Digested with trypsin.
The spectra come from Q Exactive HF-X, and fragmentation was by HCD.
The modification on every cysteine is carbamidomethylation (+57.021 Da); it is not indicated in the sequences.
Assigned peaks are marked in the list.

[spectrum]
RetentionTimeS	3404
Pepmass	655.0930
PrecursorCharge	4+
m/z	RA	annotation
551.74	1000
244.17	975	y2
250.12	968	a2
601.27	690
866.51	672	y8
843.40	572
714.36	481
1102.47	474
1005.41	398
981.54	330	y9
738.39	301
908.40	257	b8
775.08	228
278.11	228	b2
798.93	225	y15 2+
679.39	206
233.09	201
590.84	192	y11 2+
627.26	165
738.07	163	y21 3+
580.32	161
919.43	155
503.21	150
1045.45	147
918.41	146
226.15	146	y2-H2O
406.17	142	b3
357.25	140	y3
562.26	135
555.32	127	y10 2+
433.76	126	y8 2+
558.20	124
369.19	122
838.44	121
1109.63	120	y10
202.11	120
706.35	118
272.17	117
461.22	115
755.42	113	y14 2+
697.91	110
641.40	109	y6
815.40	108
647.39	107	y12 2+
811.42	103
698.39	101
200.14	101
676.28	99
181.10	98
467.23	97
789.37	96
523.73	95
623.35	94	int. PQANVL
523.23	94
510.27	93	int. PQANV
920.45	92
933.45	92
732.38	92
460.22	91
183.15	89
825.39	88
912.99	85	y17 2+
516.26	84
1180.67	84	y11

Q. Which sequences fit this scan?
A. NYQSATKDISDTLAKDPQANVLPK
Match confidence: very strong
Also possible: none

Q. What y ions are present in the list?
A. y2, y3, y6, y8, y9, y10, y11, y12, y14, y15, y17 and y21.

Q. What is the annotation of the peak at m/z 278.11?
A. Assignment for m/z 278.11: b2, i.e. the first 2 residues (NY), charge 1+.

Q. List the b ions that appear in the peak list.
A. b2, b3 and b8.